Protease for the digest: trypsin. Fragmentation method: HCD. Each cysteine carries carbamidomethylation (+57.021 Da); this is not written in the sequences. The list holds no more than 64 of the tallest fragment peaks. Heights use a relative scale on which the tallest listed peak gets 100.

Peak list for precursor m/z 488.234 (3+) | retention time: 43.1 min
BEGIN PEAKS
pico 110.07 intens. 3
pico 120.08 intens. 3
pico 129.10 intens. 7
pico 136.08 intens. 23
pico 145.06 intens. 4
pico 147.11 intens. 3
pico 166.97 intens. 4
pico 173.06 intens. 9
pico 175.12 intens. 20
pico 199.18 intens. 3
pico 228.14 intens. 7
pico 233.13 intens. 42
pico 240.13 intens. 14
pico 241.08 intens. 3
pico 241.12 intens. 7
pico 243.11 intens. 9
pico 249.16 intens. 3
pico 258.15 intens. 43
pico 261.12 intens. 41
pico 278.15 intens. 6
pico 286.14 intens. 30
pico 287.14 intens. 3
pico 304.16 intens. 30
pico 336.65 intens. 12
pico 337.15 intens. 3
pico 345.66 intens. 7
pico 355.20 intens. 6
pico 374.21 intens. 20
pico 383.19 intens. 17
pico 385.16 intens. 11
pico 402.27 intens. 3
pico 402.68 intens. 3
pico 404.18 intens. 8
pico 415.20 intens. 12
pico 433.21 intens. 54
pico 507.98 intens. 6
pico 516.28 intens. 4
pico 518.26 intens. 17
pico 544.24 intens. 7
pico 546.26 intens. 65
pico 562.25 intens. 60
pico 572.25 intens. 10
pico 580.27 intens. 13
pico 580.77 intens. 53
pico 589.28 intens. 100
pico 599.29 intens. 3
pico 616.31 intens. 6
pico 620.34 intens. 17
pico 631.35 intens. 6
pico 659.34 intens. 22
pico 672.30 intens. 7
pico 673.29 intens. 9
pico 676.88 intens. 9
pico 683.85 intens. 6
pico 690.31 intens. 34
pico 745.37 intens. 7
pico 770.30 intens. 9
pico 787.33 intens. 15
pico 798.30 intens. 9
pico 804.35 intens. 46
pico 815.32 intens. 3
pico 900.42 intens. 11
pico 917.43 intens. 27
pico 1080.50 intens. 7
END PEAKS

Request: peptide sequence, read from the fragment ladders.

At charge 3+, a precursor m/z of 488.234 gives a neutral mass of 1461.680 Da.

With water plus a proton (19.018) as the starting point, the y ladder from the C-terminus reads:
y1 175.12: +156.10 = R
y2 304.16: +129.04 = E
y3 433.21: +129.05 = E
y4 562.25: +129.04 = E
y5 690.31: +128.06 = Q
y6 804.35: +114.04 = N
y7 917.43: +113.08 = L/I
y8 1080.50: +163.07 = Y
Spacing between the final y ion and MH+: 382.19 = a stretch of undetermined residues

b series (read from the N-terminus; start 1.007, a proton):
b2 173.06: +172.05 = maybe D + G; order not shown
b3 286.14: +113.08 = L/I
b4 383.19: +97.05 = P
b5 546.26: +163.07 = Y
b6 659.34: +113.08 = L/I

From these steps alone: {172.05}LPYLNQEEER. Any L could be I.

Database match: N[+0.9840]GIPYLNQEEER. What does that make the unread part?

- N[+0.9840]G: calculated 172.048, observed 172.05
The whole peptide comes to 1461.674 Da, against 1461.680 measured.

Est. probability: 99%
Annotated peaks: 589.28 [y_9^2]; 546.26 [b_5]; 562.25 [y_4]; 433.21 [y_3]; 580.77 [y_9-NH3^2]; 804.35 [y_6]; 258.15 [a_3]; 233.13 [internal-PY-CO]; 261.12 [internal-PY]; 690.31 [y_5]; 304.16 [y_2]; 286.14 [b_3]; 917.43 [y_7]; 136.08 [Y immonium]; 659.34 [b_6]; 175.12 [y_1]; 374.21 [internal-IPY]; 518.26 [a_5]; 383.19 [b_4]; 787.33 [y_6-NH3]; 580.27 [y_9-H2O^2]; 336.65 [y_5-H2O^2]; 415.20 [y_3-H2O]; 900.42 [y_7-NH3]; 673.29 [y_5-NH3]; 243.11 [internal-NQ]; 173.06 [b_2]; 544.24 [y_4-H2O]; 1080.50 [y_8]; 228.14 [internal-LN]; 345.66 [y_5^2]; 672.30 [y_5-H2O]; 631.35 [a_6]; 355.20 [a_4]; 616.31 [internal-PYLNQ]; 145.06 [a_2]; 402.68 [y_6^2]